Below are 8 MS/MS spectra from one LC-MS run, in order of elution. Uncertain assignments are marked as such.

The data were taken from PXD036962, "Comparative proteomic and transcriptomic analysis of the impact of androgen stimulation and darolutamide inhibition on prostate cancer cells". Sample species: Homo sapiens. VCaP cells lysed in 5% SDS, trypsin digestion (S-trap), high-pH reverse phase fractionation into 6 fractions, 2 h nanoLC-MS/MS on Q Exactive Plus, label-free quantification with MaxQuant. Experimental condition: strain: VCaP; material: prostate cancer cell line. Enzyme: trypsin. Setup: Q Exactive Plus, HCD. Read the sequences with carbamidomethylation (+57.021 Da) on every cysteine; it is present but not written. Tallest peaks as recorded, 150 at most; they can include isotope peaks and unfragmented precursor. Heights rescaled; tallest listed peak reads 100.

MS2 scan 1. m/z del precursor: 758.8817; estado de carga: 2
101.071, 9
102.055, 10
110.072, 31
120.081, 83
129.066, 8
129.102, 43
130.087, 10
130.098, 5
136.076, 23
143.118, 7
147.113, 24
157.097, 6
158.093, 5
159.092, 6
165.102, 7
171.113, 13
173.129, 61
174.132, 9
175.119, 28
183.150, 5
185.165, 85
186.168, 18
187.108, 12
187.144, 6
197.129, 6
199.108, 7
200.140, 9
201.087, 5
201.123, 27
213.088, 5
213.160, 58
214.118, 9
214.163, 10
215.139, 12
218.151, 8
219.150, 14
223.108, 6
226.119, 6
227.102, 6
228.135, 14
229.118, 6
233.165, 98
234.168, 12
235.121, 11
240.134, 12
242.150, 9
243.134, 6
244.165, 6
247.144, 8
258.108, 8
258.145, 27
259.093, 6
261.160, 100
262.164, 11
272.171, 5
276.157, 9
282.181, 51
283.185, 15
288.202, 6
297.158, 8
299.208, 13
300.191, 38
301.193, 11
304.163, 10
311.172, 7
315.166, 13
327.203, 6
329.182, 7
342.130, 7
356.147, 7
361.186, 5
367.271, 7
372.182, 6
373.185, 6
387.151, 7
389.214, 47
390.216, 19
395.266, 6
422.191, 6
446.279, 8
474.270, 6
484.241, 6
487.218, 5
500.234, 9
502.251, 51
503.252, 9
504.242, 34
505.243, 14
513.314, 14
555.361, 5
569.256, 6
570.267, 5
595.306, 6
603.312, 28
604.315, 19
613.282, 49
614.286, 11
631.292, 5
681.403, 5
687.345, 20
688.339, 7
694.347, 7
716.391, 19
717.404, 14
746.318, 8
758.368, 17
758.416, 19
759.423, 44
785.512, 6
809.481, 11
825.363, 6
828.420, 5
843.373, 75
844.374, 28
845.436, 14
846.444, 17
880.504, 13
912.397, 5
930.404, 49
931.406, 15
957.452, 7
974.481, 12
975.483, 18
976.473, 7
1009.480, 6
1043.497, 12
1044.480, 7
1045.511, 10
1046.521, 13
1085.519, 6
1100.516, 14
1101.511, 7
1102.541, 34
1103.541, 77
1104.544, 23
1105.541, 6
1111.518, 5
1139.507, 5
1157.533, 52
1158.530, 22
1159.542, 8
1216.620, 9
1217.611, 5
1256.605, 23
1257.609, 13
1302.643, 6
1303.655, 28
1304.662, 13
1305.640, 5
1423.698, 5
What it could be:
* IFVGGLSPDT[Formyl]PEEK: good
Assigned peaks: b2 261.160; a2 233.165; imm(F) 120.081; y7 843.373; y11 1157.533; y4 502.251; y8 930.404; y5-H2O 613.282; y1-H2O 129.102; y7 iso1 844.374; y2-H2O 258.145; y1 147.113; y12 1256.605; y11 iso1 1158.530; y8 iso1 931.406; y10 1100.516; internal GGL 228.135; internal GGLS 315.166; y12 iso1 1257.609; y9 1043.497; a2 iso1 234.168; y5-H2O iso1 614.286; b2 iso1 262.164; internal FVG 304.163; y1-NH3 130.087; imm(E) 102.055; y4 iso1 503.252; internal VGG 214.118; y2 276.157; y11 iso2 1159.542; y6 746.318; a5 446.279; internal T[Formyl]PE 356.147; y10 iso1 1101.511; internal PDT[Formyl] 342.130; y7-H2O 825.363; y7^2 422.191; b5 474.270; internal VGGL 327.203; y4-H2O 484.241; y5 631.292; y11-H2O^2 570.267; y8-H2O 912.397; internal FVGG 361.186

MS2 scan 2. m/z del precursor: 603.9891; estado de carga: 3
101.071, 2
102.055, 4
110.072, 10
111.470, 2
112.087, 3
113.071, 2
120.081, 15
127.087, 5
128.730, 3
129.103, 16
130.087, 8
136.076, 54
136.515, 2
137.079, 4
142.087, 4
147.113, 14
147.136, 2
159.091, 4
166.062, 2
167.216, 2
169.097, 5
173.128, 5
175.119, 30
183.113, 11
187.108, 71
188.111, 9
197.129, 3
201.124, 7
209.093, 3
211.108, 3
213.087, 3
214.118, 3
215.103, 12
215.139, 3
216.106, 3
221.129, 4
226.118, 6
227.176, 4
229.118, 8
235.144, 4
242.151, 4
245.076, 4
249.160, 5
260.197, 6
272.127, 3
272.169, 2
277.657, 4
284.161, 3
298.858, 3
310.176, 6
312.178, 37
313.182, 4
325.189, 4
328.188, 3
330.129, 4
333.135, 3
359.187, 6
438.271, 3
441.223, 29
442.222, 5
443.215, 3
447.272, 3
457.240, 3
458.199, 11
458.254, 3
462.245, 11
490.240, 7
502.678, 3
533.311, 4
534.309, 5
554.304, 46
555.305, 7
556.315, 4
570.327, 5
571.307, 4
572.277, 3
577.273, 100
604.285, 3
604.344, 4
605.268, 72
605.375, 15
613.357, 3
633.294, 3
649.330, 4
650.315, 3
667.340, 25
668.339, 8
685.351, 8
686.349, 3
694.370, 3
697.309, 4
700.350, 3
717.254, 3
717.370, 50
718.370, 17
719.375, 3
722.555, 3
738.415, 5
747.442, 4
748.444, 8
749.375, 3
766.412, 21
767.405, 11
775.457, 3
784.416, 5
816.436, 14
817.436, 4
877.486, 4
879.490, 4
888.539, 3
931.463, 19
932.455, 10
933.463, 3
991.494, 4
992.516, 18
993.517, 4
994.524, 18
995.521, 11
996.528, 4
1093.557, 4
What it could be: no confident match

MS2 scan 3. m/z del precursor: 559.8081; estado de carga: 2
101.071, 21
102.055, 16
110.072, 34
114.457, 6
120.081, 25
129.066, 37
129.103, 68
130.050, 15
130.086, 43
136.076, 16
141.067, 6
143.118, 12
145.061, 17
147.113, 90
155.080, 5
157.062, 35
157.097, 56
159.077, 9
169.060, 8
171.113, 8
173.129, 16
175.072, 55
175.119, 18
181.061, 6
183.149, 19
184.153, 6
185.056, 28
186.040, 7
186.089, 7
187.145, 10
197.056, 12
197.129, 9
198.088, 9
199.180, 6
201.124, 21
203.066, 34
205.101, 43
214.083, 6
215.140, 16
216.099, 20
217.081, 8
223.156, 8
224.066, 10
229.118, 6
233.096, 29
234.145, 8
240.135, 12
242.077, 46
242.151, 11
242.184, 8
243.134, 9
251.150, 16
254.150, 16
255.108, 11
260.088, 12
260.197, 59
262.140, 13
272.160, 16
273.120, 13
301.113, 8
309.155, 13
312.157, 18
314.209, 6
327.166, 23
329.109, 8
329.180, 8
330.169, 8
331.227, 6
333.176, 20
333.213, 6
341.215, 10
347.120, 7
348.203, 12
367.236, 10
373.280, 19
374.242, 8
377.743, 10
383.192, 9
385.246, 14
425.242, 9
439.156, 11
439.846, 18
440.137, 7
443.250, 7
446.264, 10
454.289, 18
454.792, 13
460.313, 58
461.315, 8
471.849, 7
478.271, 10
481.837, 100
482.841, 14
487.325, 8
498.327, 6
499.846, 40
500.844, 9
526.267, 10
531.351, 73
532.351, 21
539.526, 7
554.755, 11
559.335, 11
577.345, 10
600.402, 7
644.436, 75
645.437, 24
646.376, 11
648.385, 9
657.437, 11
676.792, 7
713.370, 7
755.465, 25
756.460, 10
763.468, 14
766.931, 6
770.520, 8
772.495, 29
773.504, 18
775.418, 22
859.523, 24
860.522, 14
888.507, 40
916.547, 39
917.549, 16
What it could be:
* N[Deamidated]SGSQLASLLK: good
Assigned peaks: y1 147.113; y6 644.436; y5 531.351; y1-H2O 129.103; y2 260.197; y4 460.313; a2 175.072; b3-H2O 242.077; y1-NH3 130.086; y9 916.547; b2 203.066; y7 772.495; b2-H2O 185.056; y7-NH3 755.465; y6 iso1 645.437; y8 859.523; imm(Q) 101.071; y5 iso1 532.351; y3 373.280; y7 iso1 773.504; internal LAS 272.160; y9 iso1 917.549; internal LAS-H2O 254.150; y8 iso1 860.522; internal LASL 385.246; internal GSQ 273.120; b3 260.088; internal GSQ-H2O 255.108; y7-H2O^2 377.743; y4 iso1 461.315; internal SQL 329.180; b4-H2O 329.109; b4 347.120; b2-NH3 186.040; y6-NH3^2 314.209

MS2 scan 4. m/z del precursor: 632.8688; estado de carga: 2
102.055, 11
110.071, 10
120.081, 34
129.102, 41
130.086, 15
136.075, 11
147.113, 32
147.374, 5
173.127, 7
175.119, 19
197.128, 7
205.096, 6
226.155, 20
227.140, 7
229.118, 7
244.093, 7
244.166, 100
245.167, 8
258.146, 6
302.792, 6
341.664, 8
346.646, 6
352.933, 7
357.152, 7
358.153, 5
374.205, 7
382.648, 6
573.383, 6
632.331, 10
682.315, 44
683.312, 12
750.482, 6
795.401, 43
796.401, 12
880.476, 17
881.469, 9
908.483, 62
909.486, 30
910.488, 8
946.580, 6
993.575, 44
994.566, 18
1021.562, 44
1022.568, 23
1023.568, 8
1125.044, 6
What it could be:
* [Formyl]-GRDPVEILIPK: fair
Assigned peaks: y2 244.166; b8 908.483; b9 1021.562; b6 682.315; a9 993.575; b7 795.401; y1-H2O 129.102; y1 147.113; b8 iso1 909.486; b9 iso1 1022.568; y2-H2O 226.155; y1-NH3 130.086; b7 iso1 796.401; b6 iso1 683.312; imm(E) 102.055; b6^2 341.664; b9 iso2 1023.568; y2 iso1 245.167; b8 iso2 910.488; b3 357.152; internal PV 197.128; y2-NH3 227.140; internal VE 229.118

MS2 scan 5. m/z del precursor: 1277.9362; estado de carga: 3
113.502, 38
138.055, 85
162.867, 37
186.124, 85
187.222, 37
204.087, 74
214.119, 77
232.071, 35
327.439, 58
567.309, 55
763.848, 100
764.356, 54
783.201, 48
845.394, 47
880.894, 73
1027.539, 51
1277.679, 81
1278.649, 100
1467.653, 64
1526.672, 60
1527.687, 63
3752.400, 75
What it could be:
* NVSTGSAENEEKSEVQAIIESTPELDM[Oxidation]DKDLSGYK via the M+2 peak: tentative
Assigned peaks: y13^2 763.848; a2 186.124; b2 214.119; b17^2 880.894; y13 iso1 1527.687; y13 1526.672; y5 567.309; y13^2 iso1 764.356

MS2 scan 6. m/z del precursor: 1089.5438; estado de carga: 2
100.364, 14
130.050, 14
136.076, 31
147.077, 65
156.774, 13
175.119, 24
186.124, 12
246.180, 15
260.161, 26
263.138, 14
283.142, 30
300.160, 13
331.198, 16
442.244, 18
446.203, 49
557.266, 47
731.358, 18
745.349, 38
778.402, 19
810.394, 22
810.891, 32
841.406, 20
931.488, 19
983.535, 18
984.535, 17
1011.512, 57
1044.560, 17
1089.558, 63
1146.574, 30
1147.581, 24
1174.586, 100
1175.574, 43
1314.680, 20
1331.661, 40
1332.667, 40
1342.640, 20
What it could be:
* GRLDN[Deamidated]GQVGLYPANYVEAIQ: good
Assigned peaks: b11 1174.586; y1 147.077; b10 1011.512; internal YPAN 446.203; b5 557.266; b15^2 iso1 810.891; imm(Y) 136.076; internal PAN 283.142; y2 260.161; b15^2 810.394; b4 442.244; a10 983.535; a10 iso1 984.535; y3 331.198; internal YV 263.138; y1-NH3 130.050

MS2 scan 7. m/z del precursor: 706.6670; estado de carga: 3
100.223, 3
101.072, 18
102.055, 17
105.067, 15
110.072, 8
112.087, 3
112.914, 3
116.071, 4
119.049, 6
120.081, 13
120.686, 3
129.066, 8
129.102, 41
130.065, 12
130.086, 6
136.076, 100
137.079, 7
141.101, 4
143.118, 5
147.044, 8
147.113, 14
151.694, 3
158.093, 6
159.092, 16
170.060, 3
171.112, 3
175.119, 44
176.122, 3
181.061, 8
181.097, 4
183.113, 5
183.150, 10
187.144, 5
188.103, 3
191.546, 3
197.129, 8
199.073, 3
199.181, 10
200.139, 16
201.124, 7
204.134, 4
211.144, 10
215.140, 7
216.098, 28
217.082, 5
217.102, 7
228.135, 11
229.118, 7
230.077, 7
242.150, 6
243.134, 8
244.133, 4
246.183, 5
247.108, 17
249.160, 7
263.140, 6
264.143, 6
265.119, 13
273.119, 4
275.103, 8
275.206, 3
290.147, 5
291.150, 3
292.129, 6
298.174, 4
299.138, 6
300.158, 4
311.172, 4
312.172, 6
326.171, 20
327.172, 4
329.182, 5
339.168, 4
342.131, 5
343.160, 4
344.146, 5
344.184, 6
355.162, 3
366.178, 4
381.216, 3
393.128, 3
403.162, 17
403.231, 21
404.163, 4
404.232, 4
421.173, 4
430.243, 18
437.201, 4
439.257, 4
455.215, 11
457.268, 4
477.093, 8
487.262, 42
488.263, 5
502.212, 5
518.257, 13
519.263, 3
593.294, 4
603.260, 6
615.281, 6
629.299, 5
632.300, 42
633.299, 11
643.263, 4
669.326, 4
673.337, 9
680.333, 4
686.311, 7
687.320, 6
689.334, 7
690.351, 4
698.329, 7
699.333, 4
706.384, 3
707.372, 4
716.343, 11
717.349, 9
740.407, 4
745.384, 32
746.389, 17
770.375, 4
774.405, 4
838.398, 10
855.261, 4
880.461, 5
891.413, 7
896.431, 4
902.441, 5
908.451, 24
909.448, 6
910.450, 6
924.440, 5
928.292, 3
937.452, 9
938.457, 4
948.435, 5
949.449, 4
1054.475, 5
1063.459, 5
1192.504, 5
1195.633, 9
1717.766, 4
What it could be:
* DKEETLPLEDGW[Dioxidation]WGPGTR: good
* DKEETLPLEDGWW[Dioxidation]GPGTR: speculative
Localization is not certain.
Assigned peaks under the best match: y1 175.119; y5 487.262; y4 430.243; imm(E) 102.055; imm(W) 159.092; b6 716.343; b6 iso1 717.349; y6 673.337; b6-H2O 698.329; y7 891.413; y1-NH3 158.093; b5 603.260; y8 948.435; y9 1063.459; b4 502.212; y5 iso1 488.263; y10 1192.504; y7-H2O^2 437.201; b2 244.133; b6-H2O iso1 699.333; y1 iso1 176.122; b3-H2O 355.162; imm(R-NH3) 112.087

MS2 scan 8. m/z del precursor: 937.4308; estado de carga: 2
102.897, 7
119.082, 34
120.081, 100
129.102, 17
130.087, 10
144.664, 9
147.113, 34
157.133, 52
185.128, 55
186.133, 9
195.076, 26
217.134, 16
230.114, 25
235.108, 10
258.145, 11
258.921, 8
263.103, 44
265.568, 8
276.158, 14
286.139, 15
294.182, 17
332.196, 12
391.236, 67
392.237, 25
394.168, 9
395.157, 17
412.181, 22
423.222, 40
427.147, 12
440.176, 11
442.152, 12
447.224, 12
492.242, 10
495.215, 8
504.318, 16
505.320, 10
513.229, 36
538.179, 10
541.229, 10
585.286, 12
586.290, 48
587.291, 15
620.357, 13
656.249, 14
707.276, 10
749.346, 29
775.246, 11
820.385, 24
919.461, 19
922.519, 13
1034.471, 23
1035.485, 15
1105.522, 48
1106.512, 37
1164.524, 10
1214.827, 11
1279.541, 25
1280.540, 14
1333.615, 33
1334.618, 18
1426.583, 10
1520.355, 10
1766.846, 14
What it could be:
* TQN[Ammonia-loss]DVDIADVAYYFEK: fair
Assigned peaks: imm(F) 120.081; internal IA 185.128; internal IA-CO 157.133; y4 586.290; y9 1105.522; y3 423.222; a5 513.229; y1 147.113; y11 1333.615; y5 749.346; b2 230.114; y6 820.385; y8 1034.471; y7 919.461; y11 iso1 1334.618; y1-H2O 129.102; internal ADV 286.139; y4 iso1 587.291; y2 276.158; b6 656.249; internal N[Ammonia-loss]DVD 427.147; b4 442.152; y2-H2O 258.145; internal QN[Ammonia-loss]DV 440.176; b5 541.229; y1-NH3 130.087; internal AY 235.108; internal IA iso1 186.133